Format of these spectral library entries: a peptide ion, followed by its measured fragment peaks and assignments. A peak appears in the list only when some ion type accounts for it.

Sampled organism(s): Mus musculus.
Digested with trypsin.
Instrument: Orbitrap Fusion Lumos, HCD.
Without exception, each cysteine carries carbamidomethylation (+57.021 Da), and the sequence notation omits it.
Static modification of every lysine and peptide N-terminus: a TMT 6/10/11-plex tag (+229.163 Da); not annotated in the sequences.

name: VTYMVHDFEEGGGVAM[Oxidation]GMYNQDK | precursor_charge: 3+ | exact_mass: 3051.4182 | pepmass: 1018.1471
m/z (Th) | RelativeIntensity | Annotation
:--- | :--- | :---
120.08 | 107 | imm F
136.08 | 127 | imm Y
230.17 | 471 | tag ion
253.09 | 269 | internal-HD
301.24 | 99 | a1
329.24 | 181 | b1
376.28 | 642 | y1
430.29 | 194 | b2
480.76 | 139 | b6^2
481.26 | 160 | b6^2 isotope
491.30 | 254 | y2
538.28 | 750 | b7^2
565.35 | 63 | a3
593.35 | 460 | b3
602.33 | 78 | y3-NH3
611.81 | 152 | b8^2
612.31 | 195 | b8^2 isotope
619.36 | 234 | y3
676.33 | 219 | b9^2
676.83 | 312 | b9^2 isotope
696.39 | 106 | a4
716.38 | 62 | y4-NH3
724.39 | 1000 | b4
733.40 | 332 | y4
740.85 | 89 | b10^2
795.46 | 125 | a5
797.87 | 115 | b12^2
798.38 | 144 | b12^2 isotope
817.38 | 62 | b13-H2O^2
817.88 | 79 | b13-H2O^2 isotope
823.46 | 978 | b5
826.38 | 268 | b13^2
826.89 | 399 | b13^2 isotope
896.47 | 362 | y5
932.52 | 77 | a6
960.52 | 147 | b6
1027.51 | 90 | y6
1075.54 | 239 | b7
1084.53 | 308 | y7
1167.56 | 202 | y8-CH4SO
1238.60 | 251 | y9-CH4SO
1239.61 | 270 | y9-CH4SO isotope
P(correct): 99%

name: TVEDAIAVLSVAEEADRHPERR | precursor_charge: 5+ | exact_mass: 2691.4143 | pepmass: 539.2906
m/z (Th) | RelativeIntensity | Annotation
:--- | :--- | :---
143.12 | 190 | internal-AV-CO
157.13 | 43 | internal-AI-CO
171.11 | 104 | internal-AV
175.12 | 256 | y1
185.13 | 42 | internal-AI
185.16 | 76 | internal-VL-CO
201.12 | 40 | internal-LS
213.16 | 34 | internal-VL
230.17 | 47 | tag ion
284.20 | 42 | internal-IAV
331.22 | 119 | b1
402.29 | 27 | a2
425.74 | 164 | y6^2
430.29 | 146 | b2
517.93 | 61 | y13^3
555.62 | 83 | y14^3
555.95 | 104 | y14^3 isotope
557.32 | 43 | y4
559.33 | 127 | b3
588.64 | 33 | y15^3
588.98 | 50 | y15^3 isotope
612.32 | 36 | y16^3
612.66 | 47 | y16^3 isotope
638.81 | 37 | y10-H2O^2
647.82 | 34 | y10^2
674.36 | 1000 | b4
674.83 | 127 | y11-NH3^2
683.34 | 145 | y11^2
694.37 | 39 | y5
717.40 | 58 | a5
723.86 | 35 | y12-H2O^2
724.36 | 62 | y12-NH3^2
727.38 | 35 | b5-H2O
732.87 | 76 | y12^2
745.39 | 958 | b5
767.38 | 128 | y13-H2O^2
767.88 | 194 | y13-NH3^2
776.38 | 248 | y13^2
823.92 | 94 | y14-H2O^2
824.42 | 128 | y14-NH3^2
832.93 | 152 | y14^2
858.48 | 115 | b6
929.51 | 115 | b7
P(correct): 99%

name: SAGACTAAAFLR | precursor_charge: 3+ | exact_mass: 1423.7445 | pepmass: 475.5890
m/z (Th) | RelativeIntensity | Annotation
:--- | :--- | :---
120.08 | 321 | imm F
133.04 | 151 | imm C(cam)
143.08 | 46 | internal-AA
158.09 | 52 | y1-NH3
175.12 | 233 | y1
214.12 | 38 | internal-AAA
219.11 | 55 | internal-AF
230.17 | 146 | tag ion
233.16 | 75 | internal-FL-CO
261.16 | 36 | internal-FL
271.18 | 121 | y2-NH3
288.20 | 65 | y2
290.15 | 88 | internal-AAF
317.20 | 88 | b1
388.24 | 156 | b2
417.27 | 39 | a3
418.24 | 80 | y3-NH3
435.27 | 164 | y3
445.26 | 1000 | b3
488.30 | 339 | a4
506.31 | 399 | y4
516.30 | 725 | b4
577.35 | 699 | y5
648.33 | 137 | a5
648.38 | 376 | y6
676.33 | 208 | b5
749.43 | 221 | y7
759.36 | 142 | b6-H2O
777.38 | 69 | b6
P(correct): 99%

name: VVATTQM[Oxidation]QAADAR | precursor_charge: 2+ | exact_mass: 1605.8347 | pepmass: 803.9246
m/z (Th) | RelativeIntensity | Annotation
:--- | :--- | :---
158.09 | 31 | y1-NH3
175.12 | 97 | y1
229.13 | 40 | y2-NH3
230.17 | 382 | tag ion
246.16 | 724 | y2
301.24 | 227 | a1
329.24 | 341 | b1
344.16 | 33 | y3-NH3
361.18 | 28 | y3
400.31 | 81 | a2
428.31 | 245 | b2
471.35 | 19 | a3
499.34 | 133 | b3
503.26 | 27 | y5
572.40 | 19 | a4
582.38 | 20 | b4-H2O
600.39 | 112 | b4
614.29 | 34 | y6-NH3
631.32 | 40 | y6
673.45 | 28 | a5
683.43 | 46 | b5-H2O
701.44 | 89 | b5
714.35 | 47 | y7-CH4SO
771.93 | 1000 | precursor-CH4SO^2
801.50 | 58 | a6
811.49 | 42 | b6-H2O
829.50 | 131 | b6
842.41 | 45 | y8-CH4SO
912.54 | 70 | b7-CH4SO
943.46 | 74 | y9-CH4SO
976.54 | 18 | b7
1040.60 | 50 | b8-CH4SO
1044.51 | 123 | y10-CH4SO
1111.63 | 41 | b9-CH4SO
1115.54 | 254 | y11-CH4SO
1179.54 | 26 | y11
1214.61 | 392 | y12-CH4SO
1278.61 | 31 | y12
1297.70 | 179 | b11-CH4SO
P(correct): 99%

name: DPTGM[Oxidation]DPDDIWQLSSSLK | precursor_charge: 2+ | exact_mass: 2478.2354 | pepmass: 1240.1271
m/z (Th) | RelativeIntensity | Annotation
:--- | :--- | :---
159.09 | 66 | imm W
230.17 | 485 | tag ion
317.20 | 154 | a1
328.11 | 76 | internal-DPD
345.20 | 835 | b1
376.28 | 427 | y1
428.23 | 40 | internal-IWQ
441.20 | 53 | internal-PDDI
442.25 | 35 | b2
489.36 | 156 | y2
515.30 | 61 | a3
543.30 | 116 | b3
576.39 | 209 | y3
600.32 | 126 | b4
663.42 | 253 | y4
683.36 | 102 | b5-CH4SO
732.44 | 37 | y5-H2O
750.46 | 505 | y5
755.34 | 53 | internal-PDDIWQ
798.38 | 1000 | b6-CH4SO
862.38 | 253 | b6
863.54 | 365 | y6
974.58 | 48 | y7-NH3
991.60 | 310 | y7
1010.46 | 175 | b8-CH4SO
1125.49 | 429 | b9-CH4SO
1177.68 | 325 | y8
1189.49 | 185 | b9
1208.13 | 486 | precursor-CH4SO^2
1290.76 | 248 | y9
1302.57 | 69 | b10
1405.79 | 211 | y10
1424.65 | 75 | b11-CH4SO
1520.82 | 41 | y11
1552.71 | 68 | b12-CH4SO
1599.85 | 85 | y12-H2O
1616.71 | 42 | b12
1617.87 | 618 | y12
1665.79 | 38 | b13-CH4SO
1732.90 | 51 | y13
P(correct): 99%